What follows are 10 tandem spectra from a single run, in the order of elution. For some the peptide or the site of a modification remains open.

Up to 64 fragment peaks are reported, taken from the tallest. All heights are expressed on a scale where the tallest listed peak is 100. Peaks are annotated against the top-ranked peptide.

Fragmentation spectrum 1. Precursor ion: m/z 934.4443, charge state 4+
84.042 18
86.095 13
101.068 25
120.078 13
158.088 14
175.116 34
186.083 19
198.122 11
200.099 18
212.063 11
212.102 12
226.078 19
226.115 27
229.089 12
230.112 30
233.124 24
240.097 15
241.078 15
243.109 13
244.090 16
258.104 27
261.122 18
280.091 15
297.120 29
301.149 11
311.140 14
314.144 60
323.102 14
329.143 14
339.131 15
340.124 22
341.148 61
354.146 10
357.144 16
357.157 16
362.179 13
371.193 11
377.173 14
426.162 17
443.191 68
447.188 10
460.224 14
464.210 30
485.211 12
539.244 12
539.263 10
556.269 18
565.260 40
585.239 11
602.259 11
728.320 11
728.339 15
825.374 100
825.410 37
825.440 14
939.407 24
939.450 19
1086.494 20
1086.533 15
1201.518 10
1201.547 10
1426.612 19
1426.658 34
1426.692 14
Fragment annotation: 825.374 y7 | 443.191 b4 | 341.148 int. PQD | 314.144 b3 | 565.260 y5 | 175.116 y1 | 464.210 y4 | 230.112 int. TQ | 297.120 b3-NH3 | 258.104 int. QE | 226.115 int. PQ | 101.068 immonium Q | 233.124 int. PY-CO | 939.407 y8 | 1086.494 y9 | 186.083 b2 | 1426.612 y12 | 84.042 immonium E-H2O | 200.099 int. AQ | 556.269 b5 | 261.122 int. PY | 426.162 b4-NH3 | 357.144 int. NNQ | 244.090 int. QD | 240.097 int. QE-H2O | 377.173 y3 | 158.088 a2 | 329.143 int. AQE | 120.078 immonium F | 86.095 immonium L/I | 243.109 int. NQ | 539.244 b5-NH3 | 229.089 int. NN | 485.211 int. NNQQ | 212.102 int. NP | 602.259 int. PQDFN | 198.122 int. PQ-CO | 728.320 y6 | 371.193 int. QEI | 301.149 int. TQA | 447.188 y4-NH3 | 1201.518 y10
Best match: NAQEIVTQAQSLNNQQNNQNAPQDFNPYTSSDR
Posterior probability: 90%
Other contenders: none

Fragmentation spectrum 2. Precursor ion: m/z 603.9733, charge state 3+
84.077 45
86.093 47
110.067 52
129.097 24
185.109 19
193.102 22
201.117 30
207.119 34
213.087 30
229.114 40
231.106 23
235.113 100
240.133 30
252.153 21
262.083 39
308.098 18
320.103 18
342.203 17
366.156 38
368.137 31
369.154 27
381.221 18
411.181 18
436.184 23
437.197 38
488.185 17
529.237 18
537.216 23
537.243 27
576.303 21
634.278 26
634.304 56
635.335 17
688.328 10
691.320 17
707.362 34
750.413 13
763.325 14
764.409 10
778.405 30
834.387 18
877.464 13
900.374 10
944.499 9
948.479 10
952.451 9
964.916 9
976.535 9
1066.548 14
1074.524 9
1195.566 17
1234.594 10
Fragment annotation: 86.093 immonium L/I | 229.114 b2 | 366.156 int. PHM | 437.197 int. PHMA | 707.362 b6 | 778.405 b7 | 201.117 a2 | 537.243 y4 | 634.278 y5 | 436.184 y3 | 576.303 b5 | 834.387 y7 | 342.203 b3 | 635.335 int. PHMAVV | 488.185 int. EPTC[Carbamidomethyl] | 763.325 y6 | 877.464 b8 | 1234.594 y11 | 976.535 b9
Best match: DLLPHMAVVAEPTC[Carbamidomethyl]EK
Posterior probability: 99%
Other contenders: none

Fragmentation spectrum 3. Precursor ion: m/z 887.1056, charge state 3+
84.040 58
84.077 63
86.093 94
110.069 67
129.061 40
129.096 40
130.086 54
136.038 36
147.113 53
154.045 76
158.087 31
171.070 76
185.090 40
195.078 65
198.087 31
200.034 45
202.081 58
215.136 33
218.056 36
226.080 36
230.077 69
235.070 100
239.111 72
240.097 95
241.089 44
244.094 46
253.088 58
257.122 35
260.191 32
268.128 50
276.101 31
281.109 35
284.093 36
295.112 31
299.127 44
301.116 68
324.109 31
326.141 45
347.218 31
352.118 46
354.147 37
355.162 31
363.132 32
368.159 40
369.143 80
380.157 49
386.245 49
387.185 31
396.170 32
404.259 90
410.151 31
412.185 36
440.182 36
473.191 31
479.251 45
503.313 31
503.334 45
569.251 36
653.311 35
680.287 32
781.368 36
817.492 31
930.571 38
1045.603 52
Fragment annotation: 235.070 b2 | 404.259 y4 | 301.116 int. AND | 110.069 immonium H | 130.086 y1-NH3 | 147.113 y1 | 1045.603 y10 | 386.245 y4-H2O | 930.571 y9 | 260.191 y2 | 363.132 b3 | 347.218 y3 | 473.191 b4-H2O | 503.313 y5 | 817.492 y8
Best match: SM[Oxidation]QQEANDIQTNTHDINSIVGSIK
Posterior probability: 90%
Other contenders: none

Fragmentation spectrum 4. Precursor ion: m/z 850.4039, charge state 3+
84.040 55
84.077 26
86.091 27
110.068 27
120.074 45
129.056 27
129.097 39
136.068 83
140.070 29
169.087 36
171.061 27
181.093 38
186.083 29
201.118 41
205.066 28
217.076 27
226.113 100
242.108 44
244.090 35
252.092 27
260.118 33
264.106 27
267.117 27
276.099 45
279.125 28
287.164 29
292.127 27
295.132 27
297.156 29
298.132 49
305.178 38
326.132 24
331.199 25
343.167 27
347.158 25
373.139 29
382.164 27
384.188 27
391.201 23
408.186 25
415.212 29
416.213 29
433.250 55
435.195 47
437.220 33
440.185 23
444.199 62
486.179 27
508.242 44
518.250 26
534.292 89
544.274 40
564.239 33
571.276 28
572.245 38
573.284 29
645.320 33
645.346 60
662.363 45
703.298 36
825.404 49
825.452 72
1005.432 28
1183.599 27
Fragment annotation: 534.292 y5 | 433.250 y4 | 825.404 y7 | 662.363 y6 | 305.178 y3 | 645.320 y6-NH3 | 416.213 y4-NH3 | 287.164 y3-H2O | 343.167 b4 | 382.164 b5-H2O | 1183.599 y11
Best match: SSPAGAM[Oxidation]GAMFNEVTSAVYQTQGTK
Posterior probability: 45%
Other contenders: SSPAGAMGAM[Oxidation]FNEVTSAVYQTQGTK, probability 45%

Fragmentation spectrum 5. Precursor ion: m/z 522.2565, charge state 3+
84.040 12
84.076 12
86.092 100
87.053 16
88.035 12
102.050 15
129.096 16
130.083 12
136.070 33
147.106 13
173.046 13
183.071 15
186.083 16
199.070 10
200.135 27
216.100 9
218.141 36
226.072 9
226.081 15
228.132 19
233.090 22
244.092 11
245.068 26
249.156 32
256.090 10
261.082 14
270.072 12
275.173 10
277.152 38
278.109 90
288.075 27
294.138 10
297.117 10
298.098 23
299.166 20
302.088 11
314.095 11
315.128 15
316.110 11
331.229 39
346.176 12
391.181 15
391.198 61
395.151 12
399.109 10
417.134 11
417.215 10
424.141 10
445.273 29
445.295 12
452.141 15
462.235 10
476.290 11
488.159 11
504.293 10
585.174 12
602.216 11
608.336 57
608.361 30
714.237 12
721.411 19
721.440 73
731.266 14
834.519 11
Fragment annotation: 391.198 int. IYN | 608.336 y5 | 331.229 y3 | 218.141 y2 | 445.273 y4 | 200.135 y2-H2O | 288.075 b3 | 298.098 int. DEA-H2O | 299.166 int. NLA | 721.411 y6 | 87.053 immonium N | 315.128 int. EAN | 731.266 b7 | 147.106 y1 | 130.083 y1-NH3 | 585.174 b6-NH3 | 714.237 b7-NH3 | 270.072 b3-H2O | 316.110 int. DEA | 488.159 b5 | 417.134 b4 | 602.216 b6 | 834.519 y7 | 297.117 int. EAN-H2O | 399.109 b4-H2O | 462.235 int. YNLA
Best match: DGDEANEIIYNLAK
Posterior probability: 99%
Other contenders: none

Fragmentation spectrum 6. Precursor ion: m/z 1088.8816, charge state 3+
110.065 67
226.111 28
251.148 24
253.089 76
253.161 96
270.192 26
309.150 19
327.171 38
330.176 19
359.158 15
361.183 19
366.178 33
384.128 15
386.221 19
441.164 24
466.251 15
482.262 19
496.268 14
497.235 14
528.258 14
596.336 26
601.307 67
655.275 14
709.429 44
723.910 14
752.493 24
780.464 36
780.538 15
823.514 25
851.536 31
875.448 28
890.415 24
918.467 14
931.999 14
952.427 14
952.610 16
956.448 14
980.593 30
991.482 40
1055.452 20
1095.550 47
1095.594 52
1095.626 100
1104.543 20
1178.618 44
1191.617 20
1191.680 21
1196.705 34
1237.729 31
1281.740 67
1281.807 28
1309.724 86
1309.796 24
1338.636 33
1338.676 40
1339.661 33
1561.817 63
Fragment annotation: 253.161 b2-NH3 | 1309.724 b12 | 1281.740 a12 | 601.307 y6-CH4SO | 1561.817 b14 | 1095.594 b10 | 1178.618 b11-H2O | 709.429 b6 | 327.171 int. PQT | 780.464 b7 | 1338.636 y13-CH4SO | 366.178 int. LHD | 1339.661 y13-CH4SO isotope | 851.536 b8 | 980.593 b9 | 875.448 b16 2+ | 270.192 b2 | 596.336 b5 | 823.514 a8 | 752.493 a7 | 890.415 y9-CH4SO | 441.164 int. HDMG | 1055.452 y10 | 1104.543 y11-CH4SO | 386.221 y4-CH4SO | 482.262 b9-NH3 2+ | 723.910 b13 2+ | 931.999 b17 2+
Best match: IRPQTIAAEDTLHDMGIFSITSSDSQAM[Oxidation]GR
Posterior probability: 90%
Other contenders: none

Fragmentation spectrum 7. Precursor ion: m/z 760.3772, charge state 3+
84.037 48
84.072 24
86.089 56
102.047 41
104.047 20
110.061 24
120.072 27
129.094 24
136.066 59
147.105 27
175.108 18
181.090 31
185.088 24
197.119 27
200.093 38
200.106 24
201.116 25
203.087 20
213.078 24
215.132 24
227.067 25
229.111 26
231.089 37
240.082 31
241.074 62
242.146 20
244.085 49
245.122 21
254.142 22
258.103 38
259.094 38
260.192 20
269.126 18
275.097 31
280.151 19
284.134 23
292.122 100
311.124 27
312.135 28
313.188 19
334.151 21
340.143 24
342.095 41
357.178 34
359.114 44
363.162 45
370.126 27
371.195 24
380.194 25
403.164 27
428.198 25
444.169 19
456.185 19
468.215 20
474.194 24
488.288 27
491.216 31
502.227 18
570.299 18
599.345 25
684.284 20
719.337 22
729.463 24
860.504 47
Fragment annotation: 292.122 b2 | 860.504 y7 | 363.162 b3 | 275.097 b2-NH3 | 491.216 b4 | 488.288 y4 | 599.345 y5-NH3 | 474.194 b4-NH3 | 729.463 y6 | 719.337 b6 | 260.192 y2
Best match: YQAQIDQDAQEEMIQEVLK
Posterior probability: 90%
Other contenders: none

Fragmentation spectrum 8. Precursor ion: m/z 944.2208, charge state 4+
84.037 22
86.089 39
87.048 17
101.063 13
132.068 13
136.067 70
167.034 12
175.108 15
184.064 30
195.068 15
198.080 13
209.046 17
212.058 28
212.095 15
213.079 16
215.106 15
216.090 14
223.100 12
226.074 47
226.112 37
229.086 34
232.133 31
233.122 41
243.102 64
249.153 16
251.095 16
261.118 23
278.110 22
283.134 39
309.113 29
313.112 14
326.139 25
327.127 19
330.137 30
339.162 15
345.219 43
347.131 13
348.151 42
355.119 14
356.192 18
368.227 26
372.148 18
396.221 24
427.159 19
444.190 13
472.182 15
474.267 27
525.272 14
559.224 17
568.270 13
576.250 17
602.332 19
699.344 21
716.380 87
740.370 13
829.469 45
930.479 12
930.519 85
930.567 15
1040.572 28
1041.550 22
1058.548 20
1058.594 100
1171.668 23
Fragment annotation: 1058.594 y9 | 716.380 y6 | 930.519 y8 | 829.469 y7 | 345.219 y3 | 348.151 int. PYS | 283.134 int. PQG | 229.086 b2 | 232.133 y2 | 330.137 int. QNS | 309.113 b3-NH3 | 1040.572 y9-H2O | 212.058 b2-NH3 | 474.267 y4 | 326.139 b3 | 396.221 int. PQGI | 1171.668 y10 | 1041.550 y9-NH3 | 699.344 y6-NH3 | 1058.548 y18-NH3 2+ | 602.332 y5 | 356.192 int. LNQ | 559.224 b5-NH3 | 576.250 b5 | 215.106 y2-NH3 | 472.182 b4-NH3
Best match: NNPYSPQGIETNYYLNQNSYNQIQTINKELGR
Posterior probability: 90%
Other contenders: none

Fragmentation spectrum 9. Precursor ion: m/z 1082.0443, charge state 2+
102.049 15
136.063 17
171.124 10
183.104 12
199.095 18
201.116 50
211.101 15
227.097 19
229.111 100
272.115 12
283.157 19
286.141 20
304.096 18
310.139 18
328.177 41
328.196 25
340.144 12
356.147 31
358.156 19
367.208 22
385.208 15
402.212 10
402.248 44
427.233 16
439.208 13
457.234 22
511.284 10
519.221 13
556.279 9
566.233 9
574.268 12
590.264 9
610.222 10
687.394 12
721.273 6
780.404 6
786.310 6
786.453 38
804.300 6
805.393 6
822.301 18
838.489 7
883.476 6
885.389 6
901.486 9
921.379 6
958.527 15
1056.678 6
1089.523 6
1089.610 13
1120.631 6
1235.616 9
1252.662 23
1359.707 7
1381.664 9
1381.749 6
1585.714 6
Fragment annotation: 229.111 b2 | 201.116 a2 | 402.248 y3 | 786.453 y7 | 356.147 int. PEE | 328.196 b3 | 457.234 b4 | 286.141 int. IGD | 304.096 int. MGD | 385.208 y3-NH3 | 211.101 b2-H2O | 958.527 y9 | 439.208 b4-H2O | 519.221 int. PEEY | 687.394 y6 | 901.486 y8 | 1235.616 y11-NH3 | 1381.664 y12 | 556.279 b5 | 883.476 y8-H2O | 1089.523 y10
Best match: VEVEVPEEYMGDVIGDLNR
Posterior probability: 99%
Other contenders: none

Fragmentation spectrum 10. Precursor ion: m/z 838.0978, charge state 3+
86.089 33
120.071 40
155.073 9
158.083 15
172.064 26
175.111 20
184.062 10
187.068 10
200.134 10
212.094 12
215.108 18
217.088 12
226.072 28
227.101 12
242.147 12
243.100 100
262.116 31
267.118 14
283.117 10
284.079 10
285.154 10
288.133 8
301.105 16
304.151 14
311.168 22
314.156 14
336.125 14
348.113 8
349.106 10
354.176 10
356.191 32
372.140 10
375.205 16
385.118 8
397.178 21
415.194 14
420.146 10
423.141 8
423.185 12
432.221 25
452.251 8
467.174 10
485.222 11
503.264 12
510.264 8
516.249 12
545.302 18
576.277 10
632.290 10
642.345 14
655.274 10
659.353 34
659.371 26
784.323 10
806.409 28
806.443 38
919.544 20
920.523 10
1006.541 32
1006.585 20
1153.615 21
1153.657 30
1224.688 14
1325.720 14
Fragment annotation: 243.100 b3 | 659.353 y5 | 356.191 b4 | 1006.541 y8 | 806.409 y6 | 432.221 y3 | 1153.615 y9 | 215.108 a3 | 545.302 y4 | 375.205 int. LFN | 304.151 y2 | 1325.720 y11 | 642.345 y5-NH3 | 415.194 y3-NH3 | 503.264 int. FNIQ | 242.147 int. GAL | 452.251 b5-NH3
Best match: NGALISMENGEATAFSLFNIQER
Posterior probability: 90%
Other contenders: none

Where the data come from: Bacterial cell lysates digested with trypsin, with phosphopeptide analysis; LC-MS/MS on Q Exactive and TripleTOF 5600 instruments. Sample conditions: organism: Helicobacter pylori. Proteins were subjected to digestion with trypsin.